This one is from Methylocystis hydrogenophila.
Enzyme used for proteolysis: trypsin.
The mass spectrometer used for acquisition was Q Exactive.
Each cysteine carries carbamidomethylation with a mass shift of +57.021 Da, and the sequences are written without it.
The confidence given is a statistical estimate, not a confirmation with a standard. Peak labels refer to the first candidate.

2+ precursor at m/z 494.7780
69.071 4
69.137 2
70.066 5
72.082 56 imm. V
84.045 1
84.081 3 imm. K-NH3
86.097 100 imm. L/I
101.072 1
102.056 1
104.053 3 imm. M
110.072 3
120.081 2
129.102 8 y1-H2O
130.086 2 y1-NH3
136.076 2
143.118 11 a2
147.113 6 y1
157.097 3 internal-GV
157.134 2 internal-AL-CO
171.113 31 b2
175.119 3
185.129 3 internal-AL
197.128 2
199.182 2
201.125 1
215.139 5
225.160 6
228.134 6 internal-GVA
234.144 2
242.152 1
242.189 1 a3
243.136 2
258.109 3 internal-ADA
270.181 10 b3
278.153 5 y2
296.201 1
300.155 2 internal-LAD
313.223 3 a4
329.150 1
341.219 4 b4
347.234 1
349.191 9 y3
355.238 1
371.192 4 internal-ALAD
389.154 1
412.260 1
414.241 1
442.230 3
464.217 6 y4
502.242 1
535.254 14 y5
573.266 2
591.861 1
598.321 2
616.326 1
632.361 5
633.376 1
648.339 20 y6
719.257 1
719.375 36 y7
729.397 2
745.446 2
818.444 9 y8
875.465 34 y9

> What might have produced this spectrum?
IGVALADAMK
Assignment confidence: 0.99
Other candidates: none found

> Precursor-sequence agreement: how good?
-0.9 ppm, based on a calculated m/z of 494.7784.